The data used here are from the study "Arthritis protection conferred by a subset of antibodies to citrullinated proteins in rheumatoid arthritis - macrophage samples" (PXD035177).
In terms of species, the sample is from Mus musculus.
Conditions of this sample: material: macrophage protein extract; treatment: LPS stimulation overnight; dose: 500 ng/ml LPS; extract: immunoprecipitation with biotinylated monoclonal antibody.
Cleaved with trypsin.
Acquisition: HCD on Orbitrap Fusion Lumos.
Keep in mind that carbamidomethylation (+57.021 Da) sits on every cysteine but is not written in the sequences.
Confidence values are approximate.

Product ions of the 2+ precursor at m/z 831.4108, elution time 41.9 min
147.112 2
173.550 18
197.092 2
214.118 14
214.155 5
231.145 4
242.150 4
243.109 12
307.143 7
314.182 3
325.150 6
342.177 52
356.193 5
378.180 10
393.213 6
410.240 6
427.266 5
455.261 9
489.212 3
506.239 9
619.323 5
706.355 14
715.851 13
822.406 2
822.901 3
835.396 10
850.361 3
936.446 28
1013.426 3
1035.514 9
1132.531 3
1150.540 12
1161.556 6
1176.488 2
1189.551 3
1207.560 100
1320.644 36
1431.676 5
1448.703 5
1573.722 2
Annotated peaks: 147.112 y1, 307.143 y2, 378.180 y3, 506.239 y4, 619.323 y5, 706.355 y6, 835.396 y7, 936.446 y8, 1035.514 y9, 1150.540 y10, 1207.560 y11, 1320.644 y12, 1448.703 y13, 214.118 b2, 342.177 b3, 455.261 b4, 489.212 y4-NH3, 1132.531 y10-H2O, 1189.551 y11-H2O, 1431.676 y13-NH3, 715.851 y13-H2O++, 197.092 b2-NH3, 325.150 b3-NH3, 314.182 a3, 427.266 a4, 822.406 p-H2O++, 822.901 p-NH3++, 214.155 QI-CO internal, 242.150 QI internal, 243.109 NQ internal, 356.193 NQI internal
Rank 1: VNQIGS[Formyl]VTESLQACK (45%); or VNQIGS[Formyl]VTESIQACK (45%)
These differ only by I and L, which have the same mass.
Neutral mass: 1660.807 Da